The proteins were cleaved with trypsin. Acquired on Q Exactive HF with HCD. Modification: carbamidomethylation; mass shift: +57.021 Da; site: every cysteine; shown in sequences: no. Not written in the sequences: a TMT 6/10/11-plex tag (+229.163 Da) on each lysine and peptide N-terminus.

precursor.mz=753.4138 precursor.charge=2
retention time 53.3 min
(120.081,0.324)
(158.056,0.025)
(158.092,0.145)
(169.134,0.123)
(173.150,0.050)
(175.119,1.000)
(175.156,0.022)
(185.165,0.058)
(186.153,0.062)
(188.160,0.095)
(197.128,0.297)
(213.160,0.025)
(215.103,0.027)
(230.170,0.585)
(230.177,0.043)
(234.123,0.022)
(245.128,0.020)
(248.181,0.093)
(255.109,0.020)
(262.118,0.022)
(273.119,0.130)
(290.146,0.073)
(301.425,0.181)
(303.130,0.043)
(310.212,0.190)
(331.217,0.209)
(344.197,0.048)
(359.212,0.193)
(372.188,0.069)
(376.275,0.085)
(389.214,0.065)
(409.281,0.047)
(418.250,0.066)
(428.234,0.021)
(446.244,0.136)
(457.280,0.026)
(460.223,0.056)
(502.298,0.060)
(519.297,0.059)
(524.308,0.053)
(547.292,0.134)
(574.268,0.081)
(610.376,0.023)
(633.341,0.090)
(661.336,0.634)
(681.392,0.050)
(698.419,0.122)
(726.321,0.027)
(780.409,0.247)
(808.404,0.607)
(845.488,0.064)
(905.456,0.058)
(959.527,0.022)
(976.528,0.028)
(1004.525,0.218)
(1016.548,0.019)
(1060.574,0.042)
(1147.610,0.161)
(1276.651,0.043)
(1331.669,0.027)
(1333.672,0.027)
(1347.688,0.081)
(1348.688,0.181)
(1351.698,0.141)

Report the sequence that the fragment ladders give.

In neutral form, the 2+ precursor at m/z 753.4138 has a mass of 1504.813 Da.

y series, read from the C-terminus, starting from water plus a proton (19.018):
y1 175.119: +156.101 = R
y2 290.146: +115.027 = D
y3 389.214: +99.068 = V
y4 502.298: +113.084 = L/I
y6 698.419: +196.121 = possibly P + V (order not shown)
y7 845.488: +147.069 = F
y8 959.527: +114.039 = N
y9 1060.574: +101.047 = T
y10 1147.610: +87.036 = S
What remains between the final y ion and the whole peptide (MH+)? 358.21 = E with the terminal +229.16

b series, N-terminal end first, starting from the mass of a proton (1.007):
b1 359.212: +358.205 = E with the terminal +229.16
b2 446.244: +87.032 = S
b3 547.292: +101.048 = T
b4 661.336: +114.044 = N
b5 808.404: +147.068 = F
b6 905.456: +97.052 = P
b7 1004.525: +99.069 = V

Answer: the peptide is ESTNFPVIVDR, with calculated mass 1504.809 Da. Telling L from I takes more than these masses.

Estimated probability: 0.99
Explained peaks:
imm(F)	120.081
y1-NH3	158.092
internal-PV-CO	169.134
y1	175.119
internal-VI-CO	185.165
internal-PV	197.128
internal-VI	213.160
internal-VD	215.103
cleaved tag	230.170
internal-NF-CO	234.123
internal-FP	245.128
internal-NF	262.118
y2-NH3	273.119
y2	290.146
internal-STN	303.130
internal-PVI	310.212
a1	331.217
internal-FPV	344.197
b1	359.212
y3-NH3	372.188
y3	389.214
internal-PVIV	409.281
a2	418.250
b2-H2O	428.234
b2	446.244
internal-FPVI	457.280
y4	502.298
a3	519.297
internal-PVIVD	524.308
b3	547.292
a4	633.341
b4	661.336
y6-NH3	681.392
y6	698.419
a5	780.409
b5	808.404
y7	845.488
b6	905.456
y8	959.527
a7	976.528
b7	1004.525
y9	1060.574
y10	1147.610